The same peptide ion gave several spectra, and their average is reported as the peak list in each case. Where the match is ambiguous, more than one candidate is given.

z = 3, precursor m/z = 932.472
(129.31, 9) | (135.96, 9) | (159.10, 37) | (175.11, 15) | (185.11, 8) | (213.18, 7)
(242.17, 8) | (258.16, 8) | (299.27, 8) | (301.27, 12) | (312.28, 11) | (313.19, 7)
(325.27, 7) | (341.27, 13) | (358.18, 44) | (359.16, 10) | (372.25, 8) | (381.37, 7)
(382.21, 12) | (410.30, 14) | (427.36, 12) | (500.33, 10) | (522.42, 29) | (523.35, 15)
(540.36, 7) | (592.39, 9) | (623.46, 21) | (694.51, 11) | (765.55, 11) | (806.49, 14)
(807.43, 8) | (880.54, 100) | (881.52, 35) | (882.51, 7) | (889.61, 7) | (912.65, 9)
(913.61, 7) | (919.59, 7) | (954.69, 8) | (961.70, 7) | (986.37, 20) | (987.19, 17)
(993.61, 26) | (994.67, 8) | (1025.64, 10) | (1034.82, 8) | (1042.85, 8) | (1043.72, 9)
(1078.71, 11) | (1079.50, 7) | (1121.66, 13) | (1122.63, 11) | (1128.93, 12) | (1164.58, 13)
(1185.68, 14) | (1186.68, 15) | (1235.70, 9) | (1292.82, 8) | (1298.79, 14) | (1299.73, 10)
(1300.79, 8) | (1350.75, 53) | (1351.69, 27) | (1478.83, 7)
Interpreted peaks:
| m/z | ion |
|---|---|
| 880.54 | y15^2+ |
| 522.42 | y4 |
| 623.46 | y5 |
| 986.37 | y17^2+ |
| 175.11 | y1 |
| 1185.68 | y10 |
| 410.30 | b5-17 |
| 1298.79 | y11 |
| 1128.93 | y20^2+ or b22-18^2+ |
| 427.36 | b5 |
| 765.55 | y7 |
| 312.28 | y2 |
| 694.51 | y6 |
| 1299.73 | y11 M+1 |
| 1025.64 | y9 |
| 1043.72 | y18^2+ |
| 912.65 | y8 |
| 299.27 | b3 |
| 1034.82 | y18-18^2+ |
| 540.36 | b6 |
| 213.18 | y3^2+ |
Call: LGQGAIVANPN(+0.98)C(+57.02)STIIC(+57.02)LM(+15.99)AATPLHR, probability 90%; or LGQGAIVAN(+0.98)PNC(+57.02)STIIC(+57.02)LM(+15.99)AATPLHR, probability 5%
Same sequence; the site is what is uncertain.
Chemical formula: C118H199N35O37S3 | Monoisotopic mass: 2794.3928 Da | Matched intensity: 38% | Bond coverage: 17 of 25 | Residues the ladder does not order: L1-Q3, G4-A5, V7-A8, P10-N11, C12-I15

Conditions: Organism(s): Zea mays. The peptide ions were fragmented by HCD. MS2 resolution: low (0.5 m/z tolerance).